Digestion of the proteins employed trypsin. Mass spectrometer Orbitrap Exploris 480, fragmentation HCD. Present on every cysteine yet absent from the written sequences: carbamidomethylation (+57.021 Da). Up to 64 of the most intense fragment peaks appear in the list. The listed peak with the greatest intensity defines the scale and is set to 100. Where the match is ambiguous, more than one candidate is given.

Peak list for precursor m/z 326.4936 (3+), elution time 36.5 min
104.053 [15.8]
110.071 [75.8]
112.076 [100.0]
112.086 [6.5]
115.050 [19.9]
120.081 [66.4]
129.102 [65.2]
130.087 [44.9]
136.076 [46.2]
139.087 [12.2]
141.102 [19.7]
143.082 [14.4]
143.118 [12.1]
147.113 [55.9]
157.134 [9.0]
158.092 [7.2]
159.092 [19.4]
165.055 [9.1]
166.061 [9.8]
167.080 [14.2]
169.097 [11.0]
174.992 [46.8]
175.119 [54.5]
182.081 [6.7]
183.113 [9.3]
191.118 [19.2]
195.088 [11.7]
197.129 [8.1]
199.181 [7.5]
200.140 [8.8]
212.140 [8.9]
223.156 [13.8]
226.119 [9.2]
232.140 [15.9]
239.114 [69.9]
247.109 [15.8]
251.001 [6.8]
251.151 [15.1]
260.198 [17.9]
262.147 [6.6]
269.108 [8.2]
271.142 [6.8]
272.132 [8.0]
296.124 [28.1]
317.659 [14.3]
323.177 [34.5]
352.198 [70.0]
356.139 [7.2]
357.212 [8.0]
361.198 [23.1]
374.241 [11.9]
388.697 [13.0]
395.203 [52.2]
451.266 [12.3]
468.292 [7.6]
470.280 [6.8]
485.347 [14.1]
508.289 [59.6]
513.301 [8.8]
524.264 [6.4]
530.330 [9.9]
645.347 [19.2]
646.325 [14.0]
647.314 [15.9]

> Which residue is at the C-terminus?
R, arginine.

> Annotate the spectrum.
* 175.119 = y1
* 232.140 = y2
* 395.203 = y3
* 508.289 = y4
* 645.347 = y5
* 323.177 = y5 2+
* 388.697 = y6 2+
* 115.050 = b2
* 158.092 = y1-NH3
* 356.139 = int. SMH
* 104.053 = imm M
* 110.071 = imm H
* 112.086 = imm R-NH3
* 136.076 = imm Y

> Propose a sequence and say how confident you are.
GGSMHLYGR
Conf.: 99%
Other possibilities: n/a

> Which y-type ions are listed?
y1, y2, y3, y4, y5 and y6.